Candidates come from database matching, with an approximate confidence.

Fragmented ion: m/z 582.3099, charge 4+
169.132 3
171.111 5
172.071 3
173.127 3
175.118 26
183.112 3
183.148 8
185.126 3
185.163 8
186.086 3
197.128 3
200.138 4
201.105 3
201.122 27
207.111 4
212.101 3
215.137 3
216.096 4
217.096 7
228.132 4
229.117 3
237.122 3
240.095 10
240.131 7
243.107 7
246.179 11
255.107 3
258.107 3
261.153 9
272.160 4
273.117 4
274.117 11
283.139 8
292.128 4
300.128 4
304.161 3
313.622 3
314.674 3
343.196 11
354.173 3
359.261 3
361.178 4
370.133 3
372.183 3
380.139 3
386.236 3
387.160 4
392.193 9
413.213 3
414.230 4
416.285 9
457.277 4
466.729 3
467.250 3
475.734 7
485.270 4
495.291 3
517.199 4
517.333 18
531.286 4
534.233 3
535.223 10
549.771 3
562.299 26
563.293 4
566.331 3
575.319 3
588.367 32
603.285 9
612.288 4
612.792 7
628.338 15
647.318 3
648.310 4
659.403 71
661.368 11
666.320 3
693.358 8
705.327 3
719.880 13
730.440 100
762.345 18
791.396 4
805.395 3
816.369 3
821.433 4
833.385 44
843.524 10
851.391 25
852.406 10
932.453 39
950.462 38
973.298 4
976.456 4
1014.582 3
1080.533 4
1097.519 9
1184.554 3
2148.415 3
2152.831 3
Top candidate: EQASHLGGAVFSGAGNIAAATGLVK (confident, 99%)
Molecular formula: C101H164N30O33
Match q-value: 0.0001
Species: Homo sapiens
Order not fixed by the main ion series: E1-Q2, A3-L6, G7-A9, G13-A14, G15-N16, V24-K25
Peak identities:
y2 +VK	246.18
y3 +L	359.26
y4 +G	416.29
y5 +T	517.33
y6 +A	588.37
y7 +A	659.40
y8 +A	730.44
y9 +I	843.52
y11 +GN	1014.58
b2 +EQ	258.11
b6	666.32
b9 +GGA	851.39
b10 +V	950.46
b10(2+)	475.73
b11 +F	1097.52
b12 +S	1184.55
b2-H2O	240.10
b5-H2O	535.22
b6-H2O	648.31
b7-H2O	705.33
b8-H2O	762.35
b9-H2O	833.39
b10-H2O	932.45
b10-H2O(2+)	466.73
b13-H2O(2+)	612.29
int LG	171.11
int GN	172.07
int IA	185.13
int GGA	186.09
int NI-CO	200.14
int SGA	216.10
int NI	228.13
int AGN	243.11
int TGL	272.16
int SGAG	273.12
int FSG-H2O	274.12
int FSG	292.13
int GAGN	300.13
int ATGL	343.20

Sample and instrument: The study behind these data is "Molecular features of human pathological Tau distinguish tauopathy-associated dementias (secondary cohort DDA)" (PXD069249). The origin of the sample is Homo sapiens. Recorded for this sample: material: brain tissue, Brodmann area 39; extract: sarkosyl-insoluble fraction; clinical group: corticobasal degeneration. Proteins were digested with trypsin. Instrument = Q Exactive HF; fragmentation = HCD.